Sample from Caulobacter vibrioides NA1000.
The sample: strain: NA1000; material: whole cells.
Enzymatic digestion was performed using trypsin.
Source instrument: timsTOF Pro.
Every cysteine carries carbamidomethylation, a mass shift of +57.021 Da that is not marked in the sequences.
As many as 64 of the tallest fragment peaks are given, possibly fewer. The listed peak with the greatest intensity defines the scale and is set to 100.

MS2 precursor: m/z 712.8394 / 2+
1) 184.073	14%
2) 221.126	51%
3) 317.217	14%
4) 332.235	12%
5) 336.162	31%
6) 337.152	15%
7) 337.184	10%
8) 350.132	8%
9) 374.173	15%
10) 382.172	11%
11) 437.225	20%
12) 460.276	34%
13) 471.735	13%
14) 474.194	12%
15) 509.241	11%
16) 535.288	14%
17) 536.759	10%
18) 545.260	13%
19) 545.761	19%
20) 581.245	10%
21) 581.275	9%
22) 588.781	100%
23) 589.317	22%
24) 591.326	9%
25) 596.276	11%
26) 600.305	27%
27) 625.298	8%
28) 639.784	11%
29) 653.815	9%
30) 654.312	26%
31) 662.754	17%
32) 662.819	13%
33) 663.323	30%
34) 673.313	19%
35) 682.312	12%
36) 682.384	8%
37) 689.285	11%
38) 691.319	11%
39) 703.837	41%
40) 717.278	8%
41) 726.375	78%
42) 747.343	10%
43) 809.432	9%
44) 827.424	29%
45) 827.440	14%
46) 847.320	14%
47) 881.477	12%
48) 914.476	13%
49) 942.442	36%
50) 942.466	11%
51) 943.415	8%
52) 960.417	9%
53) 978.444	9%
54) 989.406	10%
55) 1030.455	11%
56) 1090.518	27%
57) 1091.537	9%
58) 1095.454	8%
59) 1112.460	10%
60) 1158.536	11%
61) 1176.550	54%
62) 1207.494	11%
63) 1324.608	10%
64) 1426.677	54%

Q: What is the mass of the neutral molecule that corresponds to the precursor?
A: Using (m/z − 1.00728) × 2, the mass is 1423.664 Da.

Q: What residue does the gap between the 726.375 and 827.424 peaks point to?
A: The step is 101.049; threonine (T) has residue mass 101.048 and matches it.

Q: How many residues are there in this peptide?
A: Peptide length = 12 residues.

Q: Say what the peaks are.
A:
mz,ion
460.276,y4
589.317,y5
726.375,y6
827.424,y7
942.442,y8
545.260,y9++
1176.550,y10
588.781,y10++
639.784,b11++
1158.536,y10-H2O
474.194,b8-H2O++
221.126,a2
703.837,p-H2O++
350.132,internal SFD
382.172,internal FSF

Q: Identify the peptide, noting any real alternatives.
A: TFSFDTHEELAK
Probability correct: 0.99

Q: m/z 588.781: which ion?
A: m/z 588.781 is assigned as y10++, that is, the last 10 residues (SFDTHEELAK), charge 2+.